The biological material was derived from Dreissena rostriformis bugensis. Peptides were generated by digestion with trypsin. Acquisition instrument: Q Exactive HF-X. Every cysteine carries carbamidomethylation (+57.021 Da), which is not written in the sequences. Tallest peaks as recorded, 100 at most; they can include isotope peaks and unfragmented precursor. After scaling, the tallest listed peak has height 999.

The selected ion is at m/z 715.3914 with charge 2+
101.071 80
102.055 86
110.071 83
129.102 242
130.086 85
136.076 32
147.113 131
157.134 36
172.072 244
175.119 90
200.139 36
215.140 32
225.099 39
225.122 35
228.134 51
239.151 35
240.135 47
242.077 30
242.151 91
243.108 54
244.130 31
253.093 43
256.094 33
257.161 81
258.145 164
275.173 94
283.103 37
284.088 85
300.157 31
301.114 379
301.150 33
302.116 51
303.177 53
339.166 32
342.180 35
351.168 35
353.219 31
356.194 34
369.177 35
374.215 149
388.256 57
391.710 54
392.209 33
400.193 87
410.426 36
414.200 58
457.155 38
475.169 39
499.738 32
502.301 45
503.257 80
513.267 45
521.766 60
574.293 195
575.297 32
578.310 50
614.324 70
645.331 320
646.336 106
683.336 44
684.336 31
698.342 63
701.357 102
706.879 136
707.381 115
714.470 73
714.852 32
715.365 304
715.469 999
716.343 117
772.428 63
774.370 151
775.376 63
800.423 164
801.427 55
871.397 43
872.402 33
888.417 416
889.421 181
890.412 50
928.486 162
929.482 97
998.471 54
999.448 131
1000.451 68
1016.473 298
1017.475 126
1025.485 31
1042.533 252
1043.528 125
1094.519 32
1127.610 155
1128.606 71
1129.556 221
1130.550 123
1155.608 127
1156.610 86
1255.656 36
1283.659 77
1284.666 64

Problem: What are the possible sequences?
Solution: RQDLTSVQNLQK (99%)

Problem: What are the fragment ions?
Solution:
mz,ion
101.071,immonium Q
129.102,y1-18
130.086,y1-17
147.113,y1
257.161,y2-18
258.145,y2-17
275.173,y2
342.180,b6-18(2+)
356.194,int(QNL)
388.256,y3
391.710,b7-18(2+)
392.209,b7-18(2+) M+1
400.193,b3
502.301,y4
521.766,b9(2+)
578.310,b10(2+)
614.324,b5
683.336,b6-18
684.336,b6-18 M+1
701.357,b6
706.879,precursor-17(2+)
707.381,precursor-17(2+) M+1
772.428,a7
800.423,b7
801.427,b7 M+1
928.486,b8
929.482,b8 M+1
1025.485,b9-17
1042.533,b9
1043.528,b9 M+1
1127.610,y10-18
1128.606,y10-18 M+1
1155.608,b10
1156.610,b10 M+1
1255.656,y11-18
1283.659,b11
1284.666,b11 M+1

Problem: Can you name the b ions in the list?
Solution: b3, b5, b6, b7, b8, b9, b10 and b11.

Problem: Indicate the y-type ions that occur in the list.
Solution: y1, y2, y3 and y4.